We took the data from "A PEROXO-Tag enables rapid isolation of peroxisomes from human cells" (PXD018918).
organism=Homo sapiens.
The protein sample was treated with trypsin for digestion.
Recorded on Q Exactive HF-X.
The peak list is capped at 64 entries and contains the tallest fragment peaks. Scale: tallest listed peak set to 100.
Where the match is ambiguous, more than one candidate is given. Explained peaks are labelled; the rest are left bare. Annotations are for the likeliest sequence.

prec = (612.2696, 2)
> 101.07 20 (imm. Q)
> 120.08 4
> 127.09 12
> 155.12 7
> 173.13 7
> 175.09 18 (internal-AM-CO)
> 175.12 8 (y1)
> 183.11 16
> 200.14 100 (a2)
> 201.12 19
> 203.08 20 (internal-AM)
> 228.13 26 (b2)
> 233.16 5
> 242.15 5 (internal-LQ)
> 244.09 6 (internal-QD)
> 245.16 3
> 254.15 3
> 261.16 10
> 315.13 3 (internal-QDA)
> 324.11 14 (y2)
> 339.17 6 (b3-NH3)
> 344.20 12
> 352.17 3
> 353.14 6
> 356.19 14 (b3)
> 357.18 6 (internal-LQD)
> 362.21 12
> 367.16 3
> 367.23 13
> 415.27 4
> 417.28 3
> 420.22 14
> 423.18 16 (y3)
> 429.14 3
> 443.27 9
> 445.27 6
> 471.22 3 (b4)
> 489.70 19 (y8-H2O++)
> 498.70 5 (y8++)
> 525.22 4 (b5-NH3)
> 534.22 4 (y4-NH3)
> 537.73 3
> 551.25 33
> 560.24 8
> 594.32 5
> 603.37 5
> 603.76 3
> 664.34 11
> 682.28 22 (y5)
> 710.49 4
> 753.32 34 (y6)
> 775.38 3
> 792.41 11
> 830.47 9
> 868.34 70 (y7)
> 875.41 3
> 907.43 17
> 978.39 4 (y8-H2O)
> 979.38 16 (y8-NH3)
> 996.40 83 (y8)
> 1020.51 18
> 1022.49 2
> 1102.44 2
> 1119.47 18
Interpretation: NLQDAMQVC(+45.99)R (0.99)
Molecular formula: C47H82N16O16S3
Precursor mass error: -0.8 ppm
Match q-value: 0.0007
From protein: T-complex protein 1 subunit gamma (CCT3, P49368)
Location: 390-399
Organism: Homo sapiens
Order taken from the database: N1-L2, M6-Q7